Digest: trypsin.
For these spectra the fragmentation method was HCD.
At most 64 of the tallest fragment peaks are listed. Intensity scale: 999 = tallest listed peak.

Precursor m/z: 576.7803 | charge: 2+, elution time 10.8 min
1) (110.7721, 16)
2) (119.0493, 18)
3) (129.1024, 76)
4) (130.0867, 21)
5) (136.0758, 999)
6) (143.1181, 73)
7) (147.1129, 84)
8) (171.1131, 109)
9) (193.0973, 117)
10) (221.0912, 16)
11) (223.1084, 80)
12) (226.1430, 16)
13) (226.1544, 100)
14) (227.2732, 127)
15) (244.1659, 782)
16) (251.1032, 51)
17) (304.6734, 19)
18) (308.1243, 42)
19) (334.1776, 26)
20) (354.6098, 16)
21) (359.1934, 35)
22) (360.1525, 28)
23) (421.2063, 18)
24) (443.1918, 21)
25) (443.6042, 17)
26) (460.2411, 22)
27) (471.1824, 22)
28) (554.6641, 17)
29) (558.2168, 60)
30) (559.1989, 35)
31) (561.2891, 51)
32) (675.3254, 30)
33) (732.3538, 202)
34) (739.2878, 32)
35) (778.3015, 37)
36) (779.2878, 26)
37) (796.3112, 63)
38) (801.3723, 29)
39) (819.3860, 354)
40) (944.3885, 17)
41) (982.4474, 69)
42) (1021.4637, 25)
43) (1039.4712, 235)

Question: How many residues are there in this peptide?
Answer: It has 11 residues.

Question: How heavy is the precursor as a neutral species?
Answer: Neutral mass = 2 × (m/z − 1.00728) = 1151.546 Da.

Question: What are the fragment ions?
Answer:
y1: 147.1129
y2: 244.1659
y3: 359.1934
y4: 460.2411
y5: 561.2891
y6: 675.3254
y7: 732.3538
y8: 819.3860
y9: 982.4474
y10: 1039.4712
b2: 171.1131
b3: 334.1776
b4: 421.2063
y1-H2O: 129.1024
y1-NH3: 130.0867
y2-H2O: 226.1544
y8-H2O: 801.3723
y10-H2O: 1021.4637
a2: 143.1181
internal GY-CO: 193.0973
internal GY: 221.0912
internal YS-CO: 223.1084
internal YS: 251.1032
internal GYS: 308.1243
internal SGNT: 360.1525
imm Y: 136.0758

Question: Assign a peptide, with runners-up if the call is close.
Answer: LGYSGNTTDPK
Probability correct: 99%

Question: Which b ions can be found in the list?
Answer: b2, b3 and b4.

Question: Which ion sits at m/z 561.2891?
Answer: The identity of the m/z 561.2891 peak is y5: the last 5 residues (TTDPK), charge 1+.

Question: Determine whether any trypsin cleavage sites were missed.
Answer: None.